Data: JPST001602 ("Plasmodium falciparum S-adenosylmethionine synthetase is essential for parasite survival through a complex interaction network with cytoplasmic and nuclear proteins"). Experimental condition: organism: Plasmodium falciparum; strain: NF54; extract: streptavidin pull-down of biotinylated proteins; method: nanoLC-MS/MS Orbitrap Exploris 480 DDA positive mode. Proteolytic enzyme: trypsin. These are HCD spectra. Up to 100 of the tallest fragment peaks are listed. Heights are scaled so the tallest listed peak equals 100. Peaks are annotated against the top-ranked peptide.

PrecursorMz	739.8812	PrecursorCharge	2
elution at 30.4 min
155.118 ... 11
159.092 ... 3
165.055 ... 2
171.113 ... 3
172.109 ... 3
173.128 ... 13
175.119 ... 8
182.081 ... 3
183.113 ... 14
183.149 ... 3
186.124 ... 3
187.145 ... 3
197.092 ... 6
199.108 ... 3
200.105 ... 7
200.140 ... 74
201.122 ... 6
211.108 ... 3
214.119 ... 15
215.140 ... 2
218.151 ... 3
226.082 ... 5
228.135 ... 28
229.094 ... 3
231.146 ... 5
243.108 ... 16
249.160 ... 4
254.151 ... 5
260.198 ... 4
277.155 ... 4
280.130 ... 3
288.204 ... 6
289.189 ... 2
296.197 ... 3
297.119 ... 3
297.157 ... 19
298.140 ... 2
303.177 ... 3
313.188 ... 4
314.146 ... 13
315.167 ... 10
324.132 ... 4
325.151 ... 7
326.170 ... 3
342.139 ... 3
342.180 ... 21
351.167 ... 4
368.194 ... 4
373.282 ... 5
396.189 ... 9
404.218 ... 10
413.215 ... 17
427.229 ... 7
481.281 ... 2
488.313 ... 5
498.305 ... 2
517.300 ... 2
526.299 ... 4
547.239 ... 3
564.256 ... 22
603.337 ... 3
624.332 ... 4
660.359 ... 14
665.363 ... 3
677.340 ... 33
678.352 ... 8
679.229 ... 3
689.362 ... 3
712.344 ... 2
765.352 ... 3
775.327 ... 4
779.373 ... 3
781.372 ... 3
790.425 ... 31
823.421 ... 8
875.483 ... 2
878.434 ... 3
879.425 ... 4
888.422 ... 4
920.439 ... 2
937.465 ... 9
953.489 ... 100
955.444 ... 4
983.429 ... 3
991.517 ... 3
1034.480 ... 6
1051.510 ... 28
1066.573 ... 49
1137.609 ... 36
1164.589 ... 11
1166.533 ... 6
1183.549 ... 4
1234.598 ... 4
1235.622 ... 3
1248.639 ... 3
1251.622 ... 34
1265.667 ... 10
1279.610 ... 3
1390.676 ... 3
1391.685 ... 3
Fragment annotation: [(260.198, "y2"), (373.282, "y3"), (488.313, "y4"), (603.337, "y5"), (660.359, "y6"), (823.421, "y7"), (937.465, "y8"), (1051.510, "y9"), (1164.589, "y10"), (1251.622, "y11"), (228.135, "b2"), (315.167, "b3"), (920.439, "y8-NH3"), (1034.480, "y9-NH3"), (1234.598, "y11-NH3"), (211.108, "b2-NH3"), (297.157, "b3-H2O"), (298.140, "b3-NH3"), (200.140, "a2"), (342.180, "int. INN")]
Call: NISINNYGDDLIK (0.99)
Calculated monoisotopic mass: 1477.7413 Da | Explained intensity: 31% | Bonds covered: 10 of 12 | Order not shown by the fragments: N1-I2, I12-K13